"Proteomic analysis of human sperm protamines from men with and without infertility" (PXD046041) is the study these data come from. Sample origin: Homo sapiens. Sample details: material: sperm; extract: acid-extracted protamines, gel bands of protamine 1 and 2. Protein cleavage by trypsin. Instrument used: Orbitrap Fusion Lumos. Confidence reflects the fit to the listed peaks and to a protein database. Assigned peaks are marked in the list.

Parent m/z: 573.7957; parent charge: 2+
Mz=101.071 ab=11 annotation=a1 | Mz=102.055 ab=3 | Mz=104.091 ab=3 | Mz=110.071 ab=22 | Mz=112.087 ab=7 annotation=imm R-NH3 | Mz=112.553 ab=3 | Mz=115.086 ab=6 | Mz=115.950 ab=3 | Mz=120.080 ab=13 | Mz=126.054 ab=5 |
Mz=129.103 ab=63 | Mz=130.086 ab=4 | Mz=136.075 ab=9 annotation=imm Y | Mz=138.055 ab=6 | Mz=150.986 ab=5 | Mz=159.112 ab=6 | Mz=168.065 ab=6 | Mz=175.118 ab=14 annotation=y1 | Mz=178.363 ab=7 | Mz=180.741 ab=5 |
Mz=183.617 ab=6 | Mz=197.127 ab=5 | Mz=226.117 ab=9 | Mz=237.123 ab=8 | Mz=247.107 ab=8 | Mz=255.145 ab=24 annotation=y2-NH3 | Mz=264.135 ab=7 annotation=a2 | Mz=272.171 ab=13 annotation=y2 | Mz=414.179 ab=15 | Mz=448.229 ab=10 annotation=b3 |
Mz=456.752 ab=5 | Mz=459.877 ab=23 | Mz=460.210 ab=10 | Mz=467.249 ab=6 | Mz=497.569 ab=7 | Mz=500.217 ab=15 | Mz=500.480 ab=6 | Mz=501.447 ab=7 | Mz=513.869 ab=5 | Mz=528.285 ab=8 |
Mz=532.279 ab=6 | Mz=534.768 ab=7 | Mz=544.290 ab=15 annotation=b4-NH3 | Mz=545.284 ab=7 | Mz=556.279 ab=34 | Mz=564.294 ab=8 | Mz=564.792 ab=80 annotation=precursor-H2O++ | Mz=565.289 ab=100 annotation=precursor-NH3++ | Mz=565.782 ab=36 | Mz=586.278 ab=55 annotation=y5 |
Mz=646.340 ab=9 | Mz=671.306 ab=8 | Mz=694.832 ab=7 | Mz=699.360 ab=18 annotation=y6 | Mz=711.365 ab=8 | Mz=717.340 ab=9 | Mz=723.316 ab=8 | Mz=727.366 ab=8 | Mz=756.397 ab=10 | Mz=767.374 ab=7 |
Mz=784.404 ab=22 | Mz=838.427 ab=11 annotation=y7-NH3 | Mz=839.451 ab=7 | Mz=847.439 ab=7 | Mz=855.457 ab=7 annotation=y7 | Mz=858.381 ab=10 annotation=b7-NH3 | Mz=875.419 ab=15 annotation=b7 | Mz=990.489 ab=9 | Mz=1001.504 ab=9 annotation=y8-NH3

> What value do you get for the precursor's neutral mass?
First m/z − 1.00728, then × 2: 1145.577 Da.

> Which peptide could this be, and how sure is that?
QYRLPGC[Carbamidomethyl]PR
Assignment confidence: 99%

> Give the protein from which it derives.
Serine protease inhibitor Kazal-type 2 (SPINK2, P20155), residues 38 to 46.